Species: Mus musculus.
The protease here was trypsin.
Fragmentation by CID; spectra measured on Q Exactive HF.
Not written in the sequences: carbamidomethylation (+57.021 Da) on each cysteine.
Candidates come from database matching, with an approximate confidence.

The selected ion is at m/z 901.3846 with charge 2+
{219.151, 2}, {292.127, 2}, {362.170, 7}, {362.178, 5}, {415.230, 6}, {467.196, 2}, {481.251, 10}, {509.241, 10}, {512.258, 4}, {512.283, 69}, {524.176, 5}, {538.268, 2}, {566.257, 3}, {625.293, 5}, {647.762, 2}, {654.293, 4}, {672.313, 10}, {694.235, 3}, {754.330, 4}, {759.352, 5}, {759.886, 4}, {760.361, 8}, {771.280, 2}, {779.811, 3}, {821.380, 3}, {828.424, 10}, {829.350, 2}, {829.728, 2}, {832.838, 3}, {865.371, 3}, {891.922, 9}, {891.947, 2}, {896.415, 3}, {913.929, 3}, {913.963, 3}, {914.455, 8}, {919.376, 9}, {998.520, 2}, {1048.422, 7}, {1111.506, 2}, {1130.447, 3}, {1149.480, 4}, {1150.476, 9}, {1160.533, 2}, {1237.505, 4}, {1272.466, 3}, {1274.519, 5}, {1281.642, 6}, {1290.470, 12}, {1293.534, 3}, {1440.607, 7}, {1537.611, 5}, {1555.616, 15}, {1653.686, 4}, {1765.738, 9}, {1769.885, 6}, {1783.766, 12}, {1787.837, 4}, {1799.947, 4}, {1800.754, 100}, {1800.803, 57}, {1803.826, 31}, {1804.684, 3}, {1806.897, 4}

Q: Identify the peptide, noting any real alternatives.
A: FVDFGSTECSCPPGGGK [high, 99%]

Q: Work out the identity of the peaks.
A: y6 (512.283) | y15 (1555.616) | b11 (1290.470) | b4 (509.241) | y7 (672.313) | y9 (919.376) | b3 (362.170) | y14 (1440.607) | y10 (1048.422) | y5 (415.230) | y15-H2O (1537.611) | y8 (759.352) | b7 (754.330) | y11 (1149.480) | y13 (1293.534) | b11-H2O (1272.466) | b10 (1130.447) | b5 (566.257) | b8-H2O (865.371) | a2 (219.151) | a5 (538.268)

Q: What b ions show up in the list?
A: b3, b4, b5, b7, b10 and b11.